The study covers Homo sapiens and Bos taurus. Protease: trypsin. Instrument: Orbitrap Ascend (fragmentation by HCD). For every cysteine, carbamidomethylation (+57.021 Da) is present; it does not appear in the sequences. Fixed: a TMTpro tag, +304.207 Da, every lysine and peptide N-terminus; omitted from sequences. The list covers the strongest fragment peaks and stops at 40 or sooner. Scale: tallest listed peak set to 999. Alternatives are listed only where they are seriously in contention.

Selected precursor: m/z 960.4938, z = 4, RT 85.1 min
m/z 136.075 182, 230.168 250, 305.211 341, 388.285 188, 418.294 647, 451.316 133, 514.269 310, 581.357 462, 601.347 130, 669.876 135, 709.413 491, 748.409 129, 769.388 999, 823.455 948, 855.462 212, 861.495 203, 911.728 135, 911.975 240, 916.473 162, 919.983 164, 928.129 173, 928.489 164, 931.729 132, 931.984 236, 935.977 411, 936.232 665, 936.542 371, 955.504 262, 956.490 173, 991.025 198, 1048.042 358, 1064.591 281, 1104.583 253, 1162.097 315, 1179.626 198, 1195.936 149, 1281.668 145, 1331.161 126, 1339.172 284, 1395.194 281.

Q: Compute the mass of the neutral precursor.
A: It is 3837.946 Da, since (m/z − 1.00728) × 4 gives that value.

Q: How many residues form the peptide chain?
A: Length: 30 residues.

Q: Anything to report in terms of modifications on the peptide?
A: Modified: yes (phosphorylation on S9).

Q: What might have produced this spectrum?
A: IYQNIQDGS[Phospho]LDLNAAESGVQHKPSAPQGGR
Confidence: probable

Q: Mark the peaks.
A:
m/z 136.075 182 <imm Y>, 230.168 250 <n/a>, 305.211 341 <intact tag>, 388.285 188 <n/a>, 418.294 647 <b1>, 451.316 133 <n/a>, 514.269 310 <y5>, 581.357 462 <b2>, 601.347 130 <y9^2>, 669.876 135 <y10^2>, 709.413 491 <b3>, 748.409 129 <n/a>, 769.388 999 <y8>, 823.455 948 <b4>, 855.462 212 <y14^2>, 861.495 203 <n/a>, 911.728 135 <n/a>, 911.975 240 <n/a>, 916.473 162 <n/a>, 919.983 164 <y15^2>, 928.129 173 <n/a>, 928.489 164 <n/a>, 931.729 132 <n/a>, 931.984 236 <n/a>, 935.977 411 <n/a>, 936.232 665 <n/a>, 936.542 371 <b5>, 955.504 262 <y16^2>, 956.490 173 <n/a>, 991.025 198 <y17^2>, 1048.042 358 <y18^2>, 1064.591 281 <b6>, 1104.583 253 <y19^2>, 1162.097 315 <y20^2>, 1179.626 198 <b7>, 1195.936 149 <n/a>, 1281.668 145 <y23-H3PO4^2>, 1331.161 126 <n/a>, 1339.172 284 <y24-H3PO4^2>, 1395.194 281 <n/a>.

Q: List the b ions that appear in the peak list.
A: b1, b2, b3, b4, b5, b6 and b7.